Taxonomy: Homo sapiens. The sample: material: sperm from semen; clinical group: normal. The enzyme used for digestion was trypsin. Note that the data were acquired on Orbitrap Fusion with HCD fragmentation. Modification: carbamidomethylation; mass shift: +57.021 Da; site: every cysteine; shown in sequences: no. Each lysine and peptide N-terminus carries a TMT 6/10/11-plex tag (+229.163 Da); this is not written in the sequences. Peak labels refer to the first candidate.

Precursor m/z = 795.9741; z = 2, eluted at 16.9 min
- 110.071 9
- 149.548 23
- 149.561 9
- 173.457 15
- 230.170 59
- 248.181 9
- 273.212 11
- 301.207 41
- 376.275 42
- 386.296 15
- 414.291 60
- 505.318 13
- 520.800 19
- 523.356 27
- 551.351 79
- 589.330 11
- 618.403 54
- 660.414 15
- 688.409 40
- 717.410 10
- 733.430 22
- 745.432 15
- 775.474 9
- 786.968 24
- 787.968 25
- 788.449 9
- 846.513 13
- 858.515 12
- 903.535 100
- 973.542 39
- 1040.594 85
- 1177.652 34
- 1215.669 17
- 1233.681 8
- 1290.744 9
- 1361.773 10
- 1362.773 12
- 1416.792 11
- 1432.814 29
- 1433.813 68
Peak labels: 376.275 is y1, 505.318 is y2, 618.403 is y3, 733.430 is y4, 846.513 is y5, 903.535 is y6, 1040.594 is y7, 520.800 is y7^2, 1177.652 is y8, 589.330 is y8^2, 1290.744 is y9, 301.207 is b1, 414.291 is b2, 551.351 is b3, 688.409 is b4, 745.432 is b5, 858.515 is b6, 973.542 is b7, 1215.669 is b9, 273.212 is a1, 386.296 is a2, 523.356 is a3, 660.414 is a4, 786.968 is precursor-H2O^2, 110.071 is immonium H, 230.170 is intact tag
Sequences that fit:
- ALHHGIDLEK	99%
PTMs: only the fixed ones; Elemental formula: C66[13C]8H121N17[15N]2O19; Calculated mass: 1589.9295 Da; Error: +2.6 ppm; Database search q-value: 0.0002; Source protein: Aspartate--tRNA ligase, cytoplasmic (DARS1, P14868); Protein's organism: Homo sapiens